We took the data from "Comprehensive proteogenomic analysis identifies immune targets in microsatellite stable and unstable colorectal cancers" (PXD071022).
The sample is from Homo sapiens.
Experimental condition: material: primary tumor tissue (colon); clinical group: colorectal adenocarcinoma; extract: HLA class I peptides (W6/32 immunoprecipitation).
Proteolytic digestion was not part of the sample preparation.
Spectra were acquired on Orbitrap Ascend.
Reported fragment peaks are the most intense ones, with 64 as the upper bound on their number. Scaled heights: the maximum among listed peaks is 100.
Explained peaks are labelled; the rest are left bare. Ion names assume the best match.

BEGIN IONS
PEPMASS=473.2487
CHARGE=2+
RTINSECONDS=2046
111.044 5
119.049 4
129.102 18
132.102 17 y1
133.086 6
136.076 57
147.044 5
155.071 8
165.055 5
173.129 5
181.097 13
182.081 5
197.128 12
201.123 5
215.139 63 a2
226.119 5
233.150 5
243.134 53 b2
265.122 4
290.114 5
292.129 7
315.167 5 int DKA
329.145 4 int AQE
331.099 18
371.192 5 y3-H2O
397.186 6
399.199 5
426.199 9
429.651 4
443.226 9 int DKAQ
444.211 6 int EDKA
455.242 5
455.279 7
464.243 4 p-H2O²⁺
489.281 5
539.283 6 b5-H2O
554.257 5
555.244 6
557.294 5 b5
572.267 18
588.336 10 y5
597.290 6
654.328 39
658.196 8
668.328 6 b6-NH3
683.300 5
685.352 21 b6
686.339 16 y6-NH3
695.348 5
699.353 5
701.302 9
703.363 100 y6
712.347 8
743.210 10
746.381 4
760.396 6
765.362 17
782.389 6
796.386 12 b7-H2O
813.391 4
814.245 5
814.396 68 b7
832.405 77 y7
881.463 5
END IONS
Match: LEDKAQEL
How sure: 0.99
Formula: C40H68N10O16 | Calculated mass: 944.4815 Da | Mass error: +1.4 ppm | Bonds covered: 6 of 7 | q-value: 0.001 | Protein match: Laminin subunit beta-1 (LAMB1, P07942) | Residues: 1754-1761 | Taxon: Homo sapiens | Neutral mass: 944.483 Da | Order taken from the database: K4-A5